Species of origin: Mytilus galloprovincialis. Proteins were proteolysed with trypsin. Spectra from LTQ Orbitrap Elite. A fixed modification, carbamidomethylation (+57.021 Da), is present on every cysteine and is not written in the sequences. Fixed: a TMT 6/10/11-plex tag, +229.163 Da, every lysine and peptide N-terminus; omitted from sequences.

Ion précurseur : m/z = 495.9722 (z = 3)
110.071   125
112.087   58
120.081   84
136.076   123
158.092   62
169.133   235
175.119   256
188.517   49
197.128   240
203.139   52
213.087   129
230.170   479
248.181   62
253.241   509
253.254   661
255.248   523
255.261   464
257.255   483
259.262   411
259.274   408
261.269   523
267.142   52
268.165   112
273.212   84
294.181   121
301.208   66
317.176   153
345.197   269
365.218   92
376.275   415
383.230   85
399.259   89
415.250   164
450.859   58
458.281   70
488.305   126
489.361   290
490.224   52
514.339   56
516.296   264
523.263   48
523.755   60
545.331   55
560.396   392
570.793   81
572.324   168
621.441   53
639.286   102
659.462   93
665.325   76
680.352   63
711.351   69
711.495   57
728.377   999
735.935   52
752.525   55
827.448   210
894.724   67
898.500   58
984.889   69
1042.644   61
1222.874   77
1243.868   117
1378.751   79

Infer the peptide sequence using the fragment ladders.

Precursor m/z = 495.9722, charge = 3+, neutral mass = 1484.895 Da.

Series: y; read from: C-terminus; start: water plus a proton (19.018):
y1 376.275: +357.257 = K(+229.16)
y2 489.361: +113.086 = L/I
y3 560.396: +71.035 = A
y4 659.462: +99.066 = V
MH+ minus the last y ion: 826.44 = an unassigned stretch

b ions read from the N-terminal end; the starting point is a proton (1.007):
b1 301.208: +300.201 = A with the terminal +229.16
b2 415.250: +114.042 = N
b3 516.296: +101.046 = T
b5 728.377: +212.081 = a gap (could be D + P, in either order)
b6 827.448: +99.071 = V

These singly charged ions give only part of the sequence: ANT<gap 212.081>VVALK. Mass does not tell L from I, so L stands for either.

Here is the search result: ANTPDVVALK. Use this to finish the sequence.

PD weighs 212.080, for the gap of 212.081.
The whole peptide comes to 1484.897 Da, against 1484.895 measured.

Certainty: 99%
Annotated peaks:
- tag ion, 230.17
- a1, 273.21
- b1, 301.21
- y1, 376.28
- b2, 415.25
- a3, 488.31
- y2, 489.36
- b3, 516.30
- y3, 560.40
- y4, 659.46
- b5-NH3, 711.35
- b5, 728.38
- b6, 827.45